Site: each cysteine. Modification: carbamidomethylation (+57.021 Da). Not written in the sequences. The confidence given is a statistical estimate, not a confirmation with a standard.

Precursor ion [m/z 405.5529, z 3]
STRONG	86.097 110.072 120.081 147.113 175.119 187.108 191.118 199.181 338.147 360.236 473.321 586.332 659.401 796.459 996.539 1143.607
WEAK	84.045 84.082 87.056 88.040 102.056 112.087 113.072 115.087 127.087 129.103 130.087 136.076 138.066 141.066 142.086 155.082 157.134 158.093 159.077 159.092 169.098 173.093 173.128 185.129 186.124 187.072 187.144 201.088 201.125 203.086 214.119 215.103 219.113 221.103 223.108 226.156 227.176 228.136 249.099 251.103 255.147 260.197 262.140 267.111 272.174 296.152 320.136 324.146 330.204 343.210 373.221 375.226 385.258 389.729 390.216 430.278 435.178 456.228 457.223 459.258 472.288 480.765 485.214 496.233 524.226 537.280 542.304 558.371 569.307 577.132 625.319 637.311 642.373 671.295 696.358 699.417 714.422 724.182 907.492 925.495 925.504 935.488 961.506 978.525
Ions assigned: imm(E-18) (84.045); imm(K-17) (84.082); imm(L/I) (86.097); imm(E) (102.056); imm(H) (110.072); imm(R-17) (112.087); imm(F) (120.081); y1-17 (158.093); imm(W) (159.092); internal AE-28 (173.093); y1 (175.119); internal GK (186.124); a2 (191.118); internal AE (201.088); b2 (219.113); internal EH-18 (249.099); internal EH (267.111); internal HW-28 (296.152); internal AEH-18 (320.136); internal HW (324.146); y5^2 (330.204); internal AEH (338.147); y3-17 (343.210); y3 (360.236); y6-17^2 (390.216); y4 (473.321); internal FAEH (485.214); internal AEHW (524.226); y5-17 (642.373); y5 (659.401); y6 (796.459); y7-18 (907.492); y7 (925.504); y8-18 (978.525); y8 (996.539); y9 (1143.607)
Shortlist:
- AFAEHWLGKR: secure, 99%
Chemical formula: C57H83N17O13; Bond coverage: 8 of 9; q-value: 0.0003; Order not shown by the fragments: G8-K9

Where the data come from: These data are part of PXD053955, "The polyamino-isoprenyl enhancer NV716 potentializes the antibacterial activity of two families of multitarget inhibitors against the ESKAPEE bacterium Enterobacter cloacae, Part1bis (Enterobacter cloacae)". Organism: Enterobacter cloacae. Sample conditions: strain: ATCC 23355; material: cell lysate; extract: streptavidin enrichment of click-labelled proteins. The proteins had been digested by trypsin. The spectra were recorded on Q Exactive Plus. Note that fragments of known charge are reported as if singly charged.